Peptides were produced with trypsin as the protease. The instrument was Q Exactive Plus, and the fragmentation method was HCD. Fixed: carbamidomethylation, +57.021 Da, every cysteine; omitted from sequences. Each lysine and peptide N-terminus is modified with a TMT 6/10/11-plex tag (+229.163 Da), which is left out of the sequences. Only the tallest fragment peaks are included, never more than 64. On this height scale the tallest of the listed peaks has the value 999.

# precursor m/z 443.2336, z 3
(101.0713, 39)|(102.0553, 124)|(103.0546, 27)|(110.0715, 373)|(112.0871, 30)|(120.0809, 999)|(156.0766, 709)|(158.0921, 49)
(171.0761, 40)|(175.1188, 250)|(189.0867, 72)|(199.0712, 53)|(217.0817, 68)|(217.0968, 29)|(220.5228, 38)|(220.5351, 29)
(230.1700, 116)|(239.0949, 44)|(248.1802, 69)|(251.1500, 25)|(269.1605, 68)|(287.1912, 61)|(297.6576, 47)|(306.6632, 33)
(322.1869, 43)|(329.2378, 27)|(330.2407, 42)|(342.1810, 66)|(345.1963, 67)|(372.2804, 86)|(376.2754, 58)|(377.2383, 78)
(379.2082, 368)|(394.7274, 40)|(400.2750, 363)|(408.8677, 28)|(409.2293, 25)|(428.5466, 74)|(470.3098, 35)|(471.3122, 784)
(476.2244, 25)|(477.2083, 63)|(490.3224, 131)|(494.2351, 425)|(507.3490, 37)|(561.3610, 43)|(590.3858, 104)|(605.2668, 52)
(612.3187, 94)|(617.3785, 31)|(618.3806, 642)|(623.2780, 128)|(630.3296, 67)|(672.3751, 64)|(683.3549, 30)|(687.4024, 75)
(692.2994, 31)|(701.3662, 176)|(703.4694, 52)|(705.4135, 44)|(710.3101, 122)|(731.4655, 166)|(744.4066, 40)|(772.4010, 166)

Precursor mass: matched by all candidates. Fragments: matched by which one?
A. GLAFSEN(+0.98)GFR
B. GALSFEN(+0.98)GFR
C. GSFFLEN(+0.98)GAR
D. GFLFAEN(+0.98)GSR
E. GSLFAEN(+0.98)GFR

The answer is A, GLAFSEN(+0.98)GFR. Matches (b and y ions) = 11 for A, 8 for B, 2 for C, 2 for D and 7 for E.

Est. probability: 0.99
Interpreted peaks: 102.06 E immonium, 112.09 R-NH3 immonium, 120.08 F immonium, 158.09 y(1)-NH3, 175.12 y(1), 189.09 int. SE-CO, 199.07 int. SE-H2O, 217.08 int. SE, 230.17 intact tag, 287.19 b(1), 322.19 y(2), 372.28 a(2), 379.21 y(3), 400.28 b(2), 471.31 b(3), 476.22 y(4)-H2O, 477.21 y(4)-NH3, 494.24 y(4), 590.39 a(4), 605.27 y(5)-H2O, 618.38 b(4), 623.28 y(5), 687.40 b(5)-H2O, 692.30 y(6)-H2O, 705.41 b(5), 710.31 y(6)